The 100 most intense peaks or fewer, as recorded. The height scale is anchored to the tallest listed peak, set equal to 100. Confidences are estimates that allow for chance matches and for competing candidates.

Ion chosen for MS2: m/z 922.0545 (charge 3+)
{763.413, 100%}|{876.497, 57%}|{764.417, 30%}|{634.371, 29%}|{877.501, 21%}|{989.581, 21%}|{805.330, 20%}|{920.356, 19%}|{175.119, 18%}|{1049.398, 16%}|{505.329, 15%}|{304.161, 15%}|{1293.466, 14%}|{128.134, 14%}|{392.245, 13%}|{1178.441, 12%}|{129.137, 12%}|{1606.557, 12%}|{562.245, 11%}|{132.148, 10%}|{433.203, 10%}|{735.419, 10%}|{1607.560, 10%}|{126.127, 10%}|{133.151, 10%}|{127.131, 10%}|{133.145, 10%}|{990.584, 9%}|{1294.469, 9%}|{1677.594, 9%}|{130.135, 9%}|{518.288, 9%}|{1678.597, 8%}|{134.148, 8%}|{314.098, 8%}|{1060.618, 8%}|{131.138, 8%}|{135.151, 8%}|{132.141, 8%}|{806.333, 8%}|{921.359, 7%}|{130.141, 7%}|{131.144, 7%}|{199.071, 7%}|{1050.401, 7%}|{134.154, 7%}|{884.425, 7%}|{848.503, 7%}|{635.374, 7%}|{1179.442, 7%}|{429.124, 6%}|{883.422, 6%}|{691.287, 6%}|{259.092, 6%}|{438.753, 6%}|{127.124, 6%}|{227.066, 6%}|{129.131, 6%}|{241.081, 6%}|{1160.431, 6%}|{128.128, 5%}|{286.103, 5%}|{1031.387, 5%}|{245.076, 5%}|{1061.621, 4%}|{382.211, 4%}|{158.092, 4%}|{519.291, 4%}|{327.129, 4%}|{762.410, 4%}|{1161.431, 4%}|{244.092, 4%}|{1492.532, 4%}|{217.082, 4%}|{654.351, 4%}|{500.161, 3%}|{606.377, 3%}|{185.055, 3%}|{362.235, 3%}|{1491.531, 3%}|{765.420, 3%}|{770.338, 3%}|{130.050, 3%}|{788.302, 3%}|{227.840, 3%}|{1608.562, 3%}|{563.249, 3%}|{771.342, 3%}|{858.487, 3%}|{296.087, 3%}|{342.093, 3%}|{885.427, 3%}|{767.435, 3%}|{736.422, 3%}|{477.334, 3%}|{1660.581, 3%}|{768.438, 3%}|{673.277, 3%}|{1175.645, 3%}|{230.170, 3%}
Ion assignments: 126.127 -> reporter ion; 127.124 -> reporter ion; 127.131 -> reporter ion; 128.128 -> reporter ion; 128.134 -> reporter ion; 129.131 -> reporter ion; 129.137 -> reporter ion; 130.135 -> reporter ion; 130.141 -> reporter ion; 131.138 -> reporter ion; 131.144 -> reporter ion; 132.141 -> reporter ion; 132.148 -> reporter ion; 133.145 -> reporter ion; 133.151 -> reporter ion; 134.148 -> reporter ion; 134.154 -> reporter ion; 135.151 -> reporter ion; 158.092 -> y1-NH3; 175.119 -> y1; 217.082 -> internal ED-CO; 227.066 -> internal ED-H2O; 241.081 -> internal EE-H2O; 244.092 -> internal NE; 245.076 -> internal ED; 259.092 -> internal EE; 304.161 -> y2; 392.245 -> b1; 433.203 -> y3; 477.334 -> a2; 505.329 -> b2; 562.245 -> y4; 563.249 -> y4 iso1; 606.377 -> a3; 634.371 -> b3; 635.374 -> b3 iso1; 673.277 -> y5-H2O; 691.287 -> y5; 735.419 -> a4; 736.422 -> a4 iso1; 763.413 -> b4; 764.417 -> b4 iso1; 765.420 -> b4 iso2; 788.302 -> y6-NH3; 805.330 -> y6; 806.333 -> y6 iso1; 848.503 -> a5; 858.487 -> b5-H2O; 876.497 -> b5; 877.501 -> b5 iso1; 920.356 -> y7; 921.359 -> y7 iso1; 989.581 -> b6; 990.584 -> b6 iso1; 1031.387 -> y8-H2O; 1049.398 -> y8; 1050.401 -> y8 iso1; 1060.618 -> b7; 1061.621 -> b7 iso1; 1160.431 -> y9-H2O; 1161.431 -> y9-H2O iso1; 1175.645 -> b8; 1178.441 -> y9; 1179.442 -> y9 iso1; 1293.466 -> y10; 1294.469 -> y10 iso1; 1491.531 -> y12-H3PO4; 1492.532 -> y12-H3PO4 iso1; 1606.557 -> y13-H3PO4; 1607.560 -> y13-H3PO4 iso1; 1608.562 -> y13-H3PO4 iso2; 1677.594 -> y14-H3PO4; 1678.597 -> y14-H3PO4 iso1
Best match: (tmtpro)-SIEEILADS(ph)EDEEDNEEEER - 99%
Mods: a TMTpro tag on the N-terminus and phosphorylation on S9; Monoisotopic mass: 2763.1456 Da; Precursor mass error: -1.4 ppm; Intensity explained: 87%; Cleavages seen: 18 of 19; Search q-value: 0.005; Neutral mass: 2763.142 Da; Cleavage: one end was not made by the enzyme; Order not fixed by the main ion series: S9-E10

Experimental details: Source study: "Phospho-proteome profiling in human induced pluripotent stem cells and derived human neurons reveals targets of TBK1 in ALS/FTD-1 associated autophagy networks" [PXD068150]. Source species: Homo sapiens. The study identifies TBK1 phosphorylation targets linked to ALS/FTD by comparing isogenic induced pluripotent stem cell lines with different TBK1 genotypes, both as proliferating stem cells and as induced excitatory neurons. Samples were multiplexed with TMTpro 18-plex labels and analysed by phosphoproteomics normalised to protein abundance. Sample details: method: TMTpro 18-plex, Orbitrap HCD MS2. Protease used: trypsin. Note that fragmentation was by HCD.